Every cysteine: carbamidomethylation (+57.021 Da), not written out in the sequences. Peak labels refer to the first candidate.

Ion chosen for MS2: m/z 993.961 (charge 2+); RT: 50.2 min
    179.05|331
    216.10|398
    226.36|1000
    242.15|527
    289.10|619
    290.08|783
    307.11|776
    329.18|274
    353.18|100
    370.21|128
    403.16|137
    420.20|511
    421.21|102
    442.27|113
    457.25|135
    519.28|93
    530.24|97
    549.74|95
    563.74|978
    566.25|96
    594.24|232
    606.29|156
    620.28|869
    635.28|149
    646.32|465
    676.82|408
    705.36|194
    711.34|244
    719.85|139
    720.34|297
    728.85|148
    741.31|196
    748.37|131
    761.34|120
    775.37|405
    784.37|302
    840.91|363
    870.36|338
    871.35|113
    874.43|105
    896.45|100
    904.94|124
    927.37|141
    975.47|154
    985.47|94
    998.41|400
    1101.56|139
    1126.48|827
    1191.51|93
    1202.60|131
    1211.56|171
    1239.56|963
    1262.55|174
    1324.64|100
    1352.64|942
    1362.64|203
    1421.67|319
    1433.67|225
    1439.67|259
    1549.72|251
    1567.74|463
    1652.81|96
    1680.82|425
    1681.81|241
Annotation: {"179.05": "y1", "307.11": "y2", "420.20": "y3", "635.28": "y5", "748.37": "y6", "594.24": "b5", "741.31": "b6", "870.36": "b7", "927.37": "b8", "998.41": "b9", "1126.48": "b10", "563.74": "b10++", "1239.56": "b11", "620.28": "b11++", "1352.64": "b12", "676.82": "b12++", "1439.67": "b13", "720.34": "b13++", "1567.74": "b14", "784.37": "b14++", "1680.82": "b15", "840.91": "b15++", "904.94": "b16++", "289.10": "y2-H2O", "290.08": "y2-NH3", "403.16": "y3-NH3", "530.24": "y4-H2O", "1421.67": "b13-H2O", "711.34": "b13-H2O++", "1549.72": "b14-H2O", "775.37": "b14-H2O++", "566.25": "a5", "1211.56": "a11", "1324.64": "a12", "1652.81": "a15", "216.10": "internal SQ", "242.15": "internal QI", "329.18": "internal LSQ", "370.21": "internal QLQ"}
First choice: MTSHHFEGAQILSQLQC - near certain, 99%
Molecular formula: C84H131N25O27S2
Matched intensity: 76%
Cleavages seen: 12 of 16
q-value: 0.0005
From protein: Unconventional myosin-VI (MYO6, Q9UM54)
Species: Homo sapiens
Measured neutral mass: 1985.907 Da
Order taken from the database: M1-H5

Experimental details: The sample was taken from Homo sapiens. Sample details: strain: MCF7; material: cells; extract: pan-14-3-3 immunoprecipitation. The proteins were cleaved with trypsin. Instrument: Orbitrap Exploris 480 (fragmentation by HCD).